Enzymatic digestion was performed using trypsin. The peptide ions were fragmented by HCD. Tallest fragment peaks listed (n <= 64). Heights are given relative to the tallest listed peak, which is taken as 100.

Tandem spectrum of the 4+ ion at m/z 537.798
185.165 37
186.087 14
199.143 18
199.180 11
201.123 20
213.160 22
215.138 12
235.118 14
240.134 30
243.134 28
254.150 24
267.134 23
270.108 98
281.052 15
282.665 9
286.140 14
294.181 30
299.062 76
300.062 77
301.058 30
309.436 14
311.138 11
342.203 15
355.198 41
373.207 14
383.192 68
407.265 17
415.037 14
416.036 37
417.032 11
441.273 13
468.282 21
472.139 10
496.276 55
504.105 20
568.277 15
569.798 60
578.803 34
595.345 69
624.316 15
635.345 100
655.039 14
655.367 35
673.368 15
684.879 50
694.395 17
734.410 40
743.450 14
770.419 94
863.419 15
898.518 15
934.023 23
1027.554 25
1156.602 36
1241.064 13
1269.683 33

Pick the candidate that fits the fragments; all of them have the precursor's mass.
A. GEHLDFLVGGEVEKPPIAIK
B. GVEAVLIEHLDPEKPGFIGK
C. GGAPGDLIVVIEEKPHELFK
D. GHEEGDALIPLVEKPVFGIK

The peptide is GGAPGDLIVVIEEKPHELFK (C). Count the b and y ions that match: 0 for A, 1 for B, 15 for C and 0 for D.

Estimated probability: 99%
Assigned peaks:
294.18 y2
407.27 y3
673.37 y5
770.42 y6
898.52 y7
1027.55 y8
1156.60 y9
578.80 y9++
1269.68 y10
635.35 y10++
684.88 y11++
734.41 y12++
655.04 y17+++
186.09 b3
568.28 b7
569.80 y9-H2O++
270.11 int PGD
286.14 int GDL
342.20 int DLI
355.20 int EKP
383.19 int PGDL
441.27 int DLIV
496.28 int PGDLI
595.35 int PGDLIV
624.32 int PHELF